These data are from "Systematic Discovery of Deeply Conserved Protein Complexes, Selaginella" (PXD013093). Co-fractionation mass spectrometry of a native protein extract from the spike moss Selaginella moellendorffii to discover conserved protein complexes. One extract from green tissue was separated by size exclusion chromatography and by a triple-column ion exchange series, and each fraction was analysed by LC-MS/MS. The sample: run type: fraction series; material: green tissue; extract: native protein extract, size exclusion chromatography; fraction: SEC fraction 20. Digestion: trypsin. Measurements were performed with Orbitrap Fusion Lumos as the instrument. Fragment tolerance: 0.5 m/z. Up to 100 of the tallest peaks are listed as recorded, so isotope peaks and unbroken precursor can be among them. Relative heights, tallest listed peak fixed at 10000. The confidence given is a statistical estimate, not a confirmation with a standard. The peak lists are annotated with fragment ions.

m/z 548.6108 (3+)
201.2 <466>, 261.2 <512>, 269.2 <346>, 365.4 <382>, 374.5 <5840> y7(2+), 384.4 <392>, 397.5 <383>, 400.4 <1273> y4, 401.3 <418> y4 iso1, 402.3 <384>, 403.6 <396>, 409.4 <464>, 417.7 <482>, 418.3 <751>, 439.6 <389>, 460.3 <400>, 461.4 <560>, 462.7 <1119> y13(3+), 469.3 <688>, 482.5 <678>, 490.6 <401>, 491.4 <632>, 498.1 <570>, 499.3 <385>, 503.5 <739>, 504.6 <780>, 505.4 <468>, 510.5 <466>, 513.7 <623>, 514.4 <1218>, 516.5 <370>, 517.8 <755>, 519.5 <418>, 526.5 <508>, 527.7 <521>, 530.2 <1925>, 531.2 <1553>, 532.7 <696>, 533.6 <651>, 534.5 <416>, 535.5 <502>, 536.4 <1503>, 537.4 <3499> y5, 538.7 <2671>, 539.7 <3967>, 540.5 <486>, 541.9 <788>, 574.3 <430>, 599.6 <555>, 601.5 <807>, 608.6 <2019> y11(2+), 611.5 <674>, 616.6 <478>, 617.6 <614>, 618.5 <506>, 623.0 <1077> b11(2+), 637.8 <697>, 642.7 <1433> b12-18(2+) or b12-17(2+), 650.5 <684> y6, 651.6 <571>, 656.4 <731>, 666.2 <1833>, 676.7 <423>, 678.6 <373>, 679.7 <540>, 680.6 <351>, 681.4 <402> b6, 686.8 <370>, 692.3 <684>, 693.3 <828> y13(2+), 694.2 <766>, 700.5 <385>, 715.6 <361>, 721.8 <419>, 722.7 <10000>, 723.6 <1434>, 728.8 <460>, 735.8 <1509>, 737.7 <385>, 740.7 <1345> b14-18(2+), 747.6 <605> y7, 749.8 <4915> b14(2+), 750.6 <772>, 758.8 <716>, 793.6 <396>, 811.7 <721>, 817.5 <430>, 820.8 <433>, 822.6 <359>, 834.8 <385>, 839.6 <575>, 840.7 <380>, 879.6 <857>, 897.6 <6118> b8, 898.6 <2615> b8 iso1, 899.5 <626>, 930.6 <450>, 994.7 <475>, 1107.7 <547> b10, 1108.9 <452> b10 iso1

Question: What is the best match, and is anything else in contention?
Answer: [-17.0265]-QFGLDHTDPLHGPVK (99%)

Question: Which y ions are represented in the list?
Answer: y4, y5, y6, y7, y11 and y13.

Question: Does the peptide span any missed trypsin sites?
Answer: Missed cleavages: none.

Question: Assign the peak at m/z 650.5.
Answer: It is y6 at m/z 650.5: the last 6 residues (LHGPVK), charge 1+.